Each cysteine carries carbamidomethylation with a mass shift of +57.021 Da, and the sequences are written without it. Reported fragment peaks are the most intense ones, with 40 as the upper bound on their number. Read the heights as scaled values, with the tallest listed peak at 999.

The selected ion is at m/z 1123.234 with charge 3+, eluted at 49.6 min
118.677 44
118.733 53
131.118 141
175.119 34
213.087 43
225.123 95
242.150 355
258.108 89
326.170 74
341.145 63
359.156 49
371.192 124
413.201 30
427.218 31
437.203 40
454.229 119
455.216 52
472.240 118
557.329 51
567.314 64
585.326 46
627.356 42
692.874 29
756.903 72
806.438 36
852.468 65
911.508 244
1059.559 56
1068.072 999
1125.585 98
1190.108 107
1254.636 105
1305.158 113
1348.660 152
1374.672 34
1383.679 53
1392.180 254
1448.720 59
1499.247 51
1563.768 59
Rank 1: LQETLSSTEEDPSEPLVQNYRVPQPLNQR
Chance of being right: 99%
Modifications: none | Formula: C144H231N41O52 | Share of listed intensity explained: 90% | Bond coverage: 17 of 28 | Protein match: Carbonic anhydrase 14 (Ca14, Q9WVT6) | Observed mass: 3366.680 Da
Fragment matches:
118.677 44 ?
118.733 53 ?
131.118 141 ?
175.119 34 y1
213.087 43 internal-DP
225.123 95 b2-NH3
242.150 355 b2
258.108 89 internal-QE
326.170 74 ?
341.145 63 internal-QET-H2O
359.156 49 internal-QET
371.192 124 b3
413.201 30 ?
427.218 31 internal-SEPL
437.203 40 ?
454.229 119 b4-H2O
455.216 52 b4-NH3
472.240 118 b4
557.329 51 a5
567.314 64 b5-H2O
585.326 46 b5
627.356 42 y5
692.874 29 y11++
756.903 72 y12++
806.438 36 y13++
852.468 65 y7
911.508 244 y15++
1059.559 56 y18-NH3++
1068.072 999 y18++
1125.585 98 y19++
1190.108 107 y20++
1254.636 105 y21++
1305.158 113 y22++
1348.660 152 y23++
1374.672 34 ?
1383.679 53 y24-NH3++
1392.180 254 y24++
1448.720 59 y25++
1499.247 51 y26++
1563.768 59 y27++

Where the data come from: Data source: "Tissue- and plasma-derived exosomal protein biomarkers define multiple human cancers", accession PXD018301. The study's record names Homo sapiens and Mus musculus. Recorded for this sample: strain: AsPC-1 (pancreatic cancer cell line); material: exosomes from cell culture supernatant; extract: sequential ultracentrifugation, tryptic digest. Digest: trypsin. Precursor fragmentation: HCD.